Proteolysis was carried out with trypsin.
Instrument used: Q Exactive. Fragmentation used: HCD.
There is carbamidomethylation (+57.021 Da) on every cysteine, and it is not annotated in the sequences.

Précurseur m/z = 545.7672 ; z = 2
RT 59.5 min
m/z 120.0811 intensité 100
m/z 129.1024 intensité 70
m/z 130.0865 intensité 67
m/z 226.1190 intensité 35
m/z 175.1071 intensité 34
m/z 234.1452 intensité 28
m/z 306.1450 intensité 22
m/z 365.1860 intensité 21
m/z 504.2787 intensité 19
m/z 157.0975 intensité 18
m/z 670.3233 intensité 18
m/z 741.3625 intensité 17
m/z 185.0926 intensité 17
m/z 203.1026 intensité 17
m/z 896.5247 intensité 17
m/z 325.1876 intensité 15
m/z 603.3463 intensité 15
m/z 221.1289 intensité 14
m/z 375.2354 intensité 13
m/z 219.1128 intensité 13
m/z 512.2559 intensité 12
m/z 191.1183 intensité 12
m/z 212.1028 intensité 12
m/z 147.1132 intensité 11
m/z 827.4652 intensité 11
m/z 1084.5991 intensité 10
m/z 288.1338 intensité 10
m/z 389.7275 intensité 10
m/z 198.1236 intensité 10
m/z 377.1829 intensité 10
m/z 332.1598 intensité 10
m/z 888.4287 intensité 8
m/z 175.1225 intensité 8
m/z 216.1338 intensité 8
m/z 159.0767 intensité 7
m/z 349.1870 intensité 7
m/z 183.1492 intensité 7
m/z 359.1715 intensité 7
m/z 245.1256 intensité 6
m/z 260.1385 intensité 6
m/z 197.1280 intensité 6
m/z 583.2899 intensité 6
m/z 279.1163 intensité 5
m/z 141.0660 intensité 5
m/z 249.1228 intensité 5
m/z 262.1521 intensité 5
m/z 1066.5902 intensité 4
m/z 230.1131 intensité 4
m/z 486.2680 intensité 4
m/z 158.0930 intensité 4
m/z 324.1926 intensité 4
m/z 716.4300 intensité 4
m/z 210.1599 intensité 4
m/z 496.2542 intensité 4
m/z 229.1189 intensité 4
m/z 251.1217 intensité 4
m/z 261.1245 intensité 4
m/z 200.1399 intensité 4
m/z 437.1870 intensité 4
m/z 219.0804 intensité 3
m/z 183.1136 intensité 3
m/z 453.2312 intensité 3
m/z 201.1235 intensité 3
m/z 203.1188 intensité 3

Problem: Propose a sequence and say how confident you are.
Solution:
#1 TTFASAFMSK (prob. 99%)

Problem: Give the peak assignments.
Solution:
147.1132 y1
234.1452 y2
365.1860 y3
512.2559 y4
583.2899 y5
670.3233 y6
741.3625 y7
888.4287 y8
203.1026 b2
129.1024 y1-H2O
130.0865 y1-NH3
216.1338 y2-H2O
185.0926 b2-H2O
332.1598 b3-H2O
175.1071 a2
141.0660 int. AS-H2O
159.0767 int. AS
191.1183 int. FA-CO
212.1028 int. ASA-H2O
219.0804 int. MS
219.1128 int. FA
221.1289 int. TF-CO
230.1131 int. ASA
249.1228 int. TF
251.1217 int. FM-CO
279.1163 int. FM
288.1338 int. FAS-H2O
306.1450 int. FAS
377.1829 int. FASA
437.1870 int. SAFM
120.0811 immonium F

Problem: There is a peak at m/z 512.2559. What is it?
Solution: That peak, m/z 512.2559, is y4: the last 4 residues (FMSK), charge 1+.